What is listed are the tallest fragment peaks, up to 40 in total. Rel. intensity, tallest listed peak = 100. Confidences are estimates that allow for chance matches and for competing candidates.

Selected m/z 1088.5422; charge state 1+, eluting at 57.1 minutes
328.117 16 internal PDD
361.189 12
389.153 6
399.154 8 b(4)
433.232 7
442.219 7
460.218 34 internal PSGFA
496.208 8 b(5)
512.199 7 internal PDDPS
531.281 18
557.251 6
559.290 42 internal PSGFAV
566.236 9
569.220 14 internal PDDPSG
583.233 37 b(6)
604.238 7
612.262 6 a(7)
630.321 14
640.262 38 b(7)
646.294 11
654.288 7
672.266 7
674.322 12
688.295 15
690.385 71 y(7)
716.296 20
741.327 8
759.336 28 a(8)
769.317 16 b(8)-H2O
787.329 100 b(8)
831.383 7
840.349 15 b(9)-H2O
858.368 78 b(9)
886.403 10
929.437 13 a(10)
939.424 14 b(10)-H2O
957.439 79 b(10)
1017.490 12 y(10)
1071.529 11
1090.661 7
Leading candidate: APDDPSGFAVL
Probability: 99%
PTMs: none
Chemical formula: C49H73N11O17
Precursor mass error: +15.0 ppm
Backbone bonds with an ion: 8 of 10
From protein: Sedoheptulokinase (SHPK, Q9UHJ6)
Organism: Homo sapiens
Neutral mass: 1087.535 Da
Residues the ladder does not order: P2-D4

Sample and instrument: The sample was taken from Homo sapiens. Recorded for this sample: material: pancreatic islets; clinical group: non-diabetic donor; treatment: none (untreated); extract: HLA class I-bound peptides (W6/32 immunoprecipitation). Proteolytic digestion was not part of the sample preparation. Instrument for these spectra: timsTOF SCP.